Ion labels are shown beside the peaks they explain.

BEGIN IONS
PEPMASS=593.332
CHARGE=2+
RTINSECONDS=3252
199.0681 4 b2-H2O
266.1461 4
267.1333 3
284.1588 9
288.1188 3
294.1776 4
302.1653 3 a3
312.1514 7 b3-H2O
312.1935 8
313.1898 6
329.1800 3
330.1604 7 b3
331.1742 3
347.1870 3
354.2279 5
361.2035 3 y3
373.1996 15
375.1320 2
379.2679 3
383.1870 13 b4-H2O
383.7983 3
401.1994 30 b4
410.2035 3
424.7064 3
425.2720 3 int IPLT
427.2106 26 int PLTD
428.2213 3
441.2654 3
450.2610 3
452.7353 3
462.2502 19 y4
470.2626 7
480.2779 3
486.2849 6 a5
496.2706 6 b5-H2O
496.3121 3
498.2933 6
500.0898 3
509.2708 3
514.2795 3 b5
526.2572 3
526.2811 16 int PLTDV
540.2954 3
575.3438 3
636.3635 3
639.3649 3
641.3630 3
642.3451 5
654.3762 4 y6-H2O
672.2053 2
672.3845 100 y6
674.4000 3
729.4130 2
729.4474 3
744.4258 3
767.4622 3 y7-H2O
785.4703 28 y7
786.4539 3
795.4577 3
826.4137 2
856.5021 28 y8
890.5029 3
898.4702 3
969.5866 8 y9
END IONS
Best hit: N(deam)TLAIPLTDVK (almost certain)
Modified residues: deamidation on N1 | Formula: C53H92N12O18 | Calculated mass: 1184.6653 Da | Measured neutral mass: 1184.649 Da | Residues the ladder does not order: N1-T2, P6-L7, D9-K11

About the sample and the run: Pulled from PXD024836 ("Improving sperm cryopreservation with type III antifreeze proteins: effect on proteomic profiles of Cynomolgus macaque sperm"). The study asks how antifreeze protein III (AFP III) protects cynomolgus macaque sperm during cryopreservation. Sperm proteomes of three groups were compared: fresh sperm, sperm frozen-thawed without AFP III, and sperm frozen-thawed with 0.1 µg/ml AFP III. Proteins were cut into peptides with trypsin. Data were collected on timsTOF Pro.